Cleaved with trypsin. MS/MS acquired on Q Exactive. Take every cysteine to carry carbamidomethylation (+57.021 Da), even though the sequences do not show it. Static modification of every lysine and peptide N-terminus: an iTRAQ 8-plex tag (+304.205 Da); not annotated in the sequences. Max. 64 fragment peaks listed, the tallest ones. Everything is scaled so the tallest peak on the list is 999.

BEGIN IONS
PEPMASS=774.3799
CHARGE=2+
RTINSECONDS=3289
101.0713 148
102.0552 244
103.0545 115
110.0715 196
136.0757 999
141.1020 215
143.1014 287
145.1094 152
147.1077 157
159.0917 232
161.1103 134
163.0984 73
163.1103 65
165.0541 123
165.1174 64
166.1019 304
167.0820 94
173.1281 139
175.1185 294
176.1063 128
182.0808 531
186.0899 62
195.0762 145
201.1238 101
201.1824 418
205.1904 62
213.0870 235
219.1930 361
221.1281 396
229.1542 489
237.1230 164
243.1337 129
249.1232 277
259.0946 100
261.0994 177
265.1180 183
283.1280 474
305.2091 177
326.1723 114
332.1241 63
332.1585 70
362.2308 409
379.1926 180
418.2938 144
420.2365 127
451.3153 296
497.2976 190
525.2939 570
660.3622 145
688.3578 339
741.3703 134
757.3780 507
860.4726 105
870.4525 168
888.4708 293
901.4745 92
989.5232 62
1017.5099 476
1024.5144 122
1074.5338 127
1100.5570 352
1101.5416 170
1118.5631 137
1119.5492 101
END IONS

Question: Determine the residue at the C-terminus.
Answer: Tyrosine, Y.

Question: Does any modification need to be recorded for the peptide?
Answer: No reportable modification.

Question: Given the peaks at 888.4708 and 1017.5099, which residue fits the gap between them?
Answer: The gap comes to 129.0391. The residue that fits is glutamate (E), residue mass 129.0426.

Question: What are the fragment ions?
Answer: y1 (182.0808), y2 (283.1280), b1 (362.2308), b2 (525.2939), b3 (688.3578), b5 (888.4708), b6 (1017.5099), b7 (1118.5631), y2-H2O (265.1180), b4-H2O (757.3780), b5-H2O (870.4525), b7-H2O (1100.5570), a2 (497.2976), a3 (660.3622), a5 (860.4726), a6 (989.5232), internal SL-CO (173.1281), internal SL (201.1238), internal TF-CO (221.1281), internal LE (243.1337), internal TF (249.1232), E immonium (102.0552), Y immonium (136.0757), tag ion (305.2091)

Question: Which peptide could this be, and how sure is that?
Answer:
* GYYSLETFTY (prob. 99%)

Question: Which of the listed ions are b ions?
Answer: b1, b2, b3, b5, b6 and b7.

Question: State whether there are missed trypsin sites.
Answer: None present.

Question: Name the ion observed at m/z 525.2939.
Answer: Peak m/z 525.2939 -> b2: the first 2 residues (GY), charge 1+.